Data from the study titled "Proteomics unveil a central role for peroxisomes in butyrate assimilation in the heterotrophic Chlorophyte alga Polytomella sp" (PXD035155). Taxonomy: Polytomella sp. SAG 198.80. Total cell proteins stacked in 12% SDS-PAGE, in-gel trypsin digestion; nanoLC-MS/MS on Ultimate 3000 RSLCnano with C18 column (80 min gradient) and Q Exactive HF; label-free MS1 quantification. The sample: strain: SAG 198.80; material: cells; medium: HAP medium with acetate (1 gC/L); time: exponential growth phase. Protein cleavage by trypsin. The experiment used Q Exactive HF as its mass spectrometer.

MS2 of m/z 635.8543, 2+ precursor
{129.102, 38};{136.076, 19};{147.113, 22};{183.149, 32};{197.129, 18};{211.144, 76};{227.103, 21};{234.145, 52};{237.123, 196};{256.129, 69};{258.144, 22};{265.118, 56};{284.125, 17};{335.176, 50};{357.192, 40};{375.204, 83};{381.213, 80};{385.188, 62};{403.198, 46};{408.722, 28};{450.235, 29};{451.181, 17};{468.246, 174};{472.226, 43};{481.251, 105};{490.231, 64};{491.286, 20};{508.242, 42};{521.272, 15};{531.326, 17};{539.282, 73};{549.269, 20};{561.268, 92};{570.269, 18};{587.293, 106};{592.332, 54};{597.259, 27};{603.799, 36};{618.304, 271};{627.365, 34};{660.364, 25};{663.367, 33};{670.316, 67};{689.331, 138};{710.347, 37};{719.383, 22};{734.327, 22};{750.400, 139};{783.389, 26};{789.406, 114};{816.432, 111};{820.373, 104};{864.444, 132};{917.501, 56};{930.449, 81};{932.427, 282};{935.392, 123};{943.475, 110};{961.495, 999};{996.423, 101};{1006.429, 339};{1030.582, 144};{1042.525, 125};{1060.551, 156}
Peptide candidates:
1. LPVPNSATGSLSK - 0.99
Calculated monoisotopic mass: 1269.6929 Da
Bond coverage: 9 of 12
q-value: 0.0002
From protein: Uncharacterized protein (PPAR00522_LOCUS154, A0A7S0YD06)
Location: 256-268
Observed mass: 1269.694 Da
Explained peaks:
mz,ion
129.10,y1-H2O
147.11,y1
183.15,a2
211.14,b2
234.15,y2
258.14,internal GSL
481.25,y10++
491.29,y5
592.33,y6
663.37,y7
750.40,y8
864.44,y9
961.50,y10
Apparently also in the isolation window: TYADMAGPEMGK, charge 2, m/z 635.78; its peaks: b2 265.12, y3 335.18, b4 451.18, y5 561.27, y7 689.33, y8 820.37, y9 935.39, y10 1006.43